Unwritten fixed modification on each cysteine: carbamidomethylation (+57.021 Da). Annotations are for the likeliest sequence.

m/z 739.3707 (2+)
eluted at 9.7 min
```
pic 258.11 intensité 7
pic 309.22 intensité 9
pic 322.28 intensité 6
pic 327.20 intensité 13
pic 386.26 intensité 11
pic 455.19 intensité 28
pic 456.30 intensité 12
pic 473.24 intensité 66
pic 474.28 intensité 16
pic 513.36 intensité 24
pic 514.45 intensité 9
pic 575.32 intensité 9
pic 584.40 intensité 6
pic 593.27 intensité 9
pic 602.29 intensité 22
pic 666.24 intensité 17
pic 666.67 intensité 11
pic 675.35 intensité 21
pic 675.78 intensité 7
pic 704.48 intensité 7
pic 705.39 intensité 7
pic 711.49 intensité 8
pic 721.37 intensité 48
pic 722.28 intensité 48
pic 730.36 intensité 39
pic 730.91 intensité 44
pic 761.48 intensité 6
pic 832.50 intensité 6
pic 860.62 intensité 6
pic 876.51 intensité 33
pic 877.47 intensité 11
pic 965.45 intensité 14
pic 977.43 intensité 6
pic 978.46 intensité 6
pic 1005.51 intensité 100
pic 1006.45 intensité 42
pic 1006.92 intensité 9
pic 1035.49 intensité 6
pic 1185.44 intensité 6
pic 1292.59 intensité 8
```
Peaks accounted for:
  473.24 y4
  602.29 y5
  965.45 y8
  513.36 b4
  876.51 b7
  1005.51 b8
  666.24 b11²⁺
  258.11 y2-NH3
  455.19 y4-H2O
  584.40 y5-H2O
  593.27 b5-NH3
  721.37 b6-H2O
  1185.44 b10-H2O
  711.49 a6
  977.43 a8
  730.36 precursor-H2O²⁺
  474.28 y4 iso1
  514.45 b4 iso1
  877.47 b7 iso1
  1006.45 b8 iso1
Match: IRENPEHEPTQK
Confidence in the match: fairly high, 90%
Modifications: none
Error: -3.6 ppm
Cleavages seen: 4 of 11
Source protein: Large ribosomal subunit protein uL18 C-terminal eukaryotes domain-containing protein (AB1Y20_023237, A0AB34JFM4)
Location: 246-257
Taxon: Prymnesium parvum
Observed mass: 1476.727 Da
Order taken from the database: I1-N4, P5-H7, P9-Q11

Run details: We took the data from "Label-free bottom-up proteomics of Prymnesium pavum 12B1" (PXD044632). The sample is from Prymnesium parvum. For digestion, trypsin was used. Instrument used: Orbitrap Fusion. Fragmentation used: CID. Fragment m/z values are accurate only to about 0.5.